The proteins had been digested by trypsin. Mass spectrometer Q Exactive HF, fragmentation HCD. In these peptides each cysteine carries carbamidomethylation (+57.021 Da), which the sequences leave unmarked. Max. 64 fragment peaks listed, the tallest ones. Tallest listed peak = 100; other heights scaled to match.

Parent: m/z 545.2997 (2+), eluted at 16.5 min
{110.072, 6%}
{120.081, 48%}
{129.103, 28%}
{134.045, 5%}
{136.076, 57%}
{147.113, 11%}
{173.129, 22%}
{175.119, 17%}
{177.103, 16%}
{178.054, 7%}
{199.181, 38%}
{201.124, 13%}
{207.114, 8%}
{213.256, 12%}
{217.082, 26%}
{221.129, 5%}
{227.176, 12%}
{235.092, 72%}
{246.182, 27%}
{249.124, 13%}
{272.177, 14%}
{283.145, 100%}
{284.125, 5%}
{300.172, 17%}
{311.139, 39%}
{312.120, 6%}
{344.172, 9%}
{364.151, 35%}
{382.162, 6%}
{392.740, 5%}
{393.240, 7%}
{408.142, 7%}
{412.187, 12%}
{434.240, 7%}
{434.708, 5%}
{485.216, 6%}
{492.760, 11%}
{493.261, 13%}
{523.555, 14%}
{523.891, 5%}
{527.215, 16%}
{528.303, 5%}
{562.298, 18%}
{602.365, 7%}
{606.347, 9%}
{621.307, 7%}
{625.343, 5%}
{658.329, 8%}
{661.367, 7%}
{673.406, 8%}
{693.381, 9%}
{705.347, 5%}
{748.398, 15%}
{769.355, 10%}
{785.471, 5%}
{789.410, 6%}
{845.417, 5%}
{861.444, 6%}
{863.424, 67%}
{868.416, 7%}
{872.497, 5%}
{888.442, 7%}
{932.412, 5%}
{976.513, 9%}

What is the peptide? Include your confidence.
1. LLDSVQTSAR 99%

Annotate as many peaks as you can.
175.119 = y1, 434.240 = y4, 562.298 = y5, 661.367 = y6, 748.398 = y7, 863.424 = y8, 976.513 = y9, 227.176 = b2, 528.303 = b5, 845.417 = y8-H2O, 199.181 = a2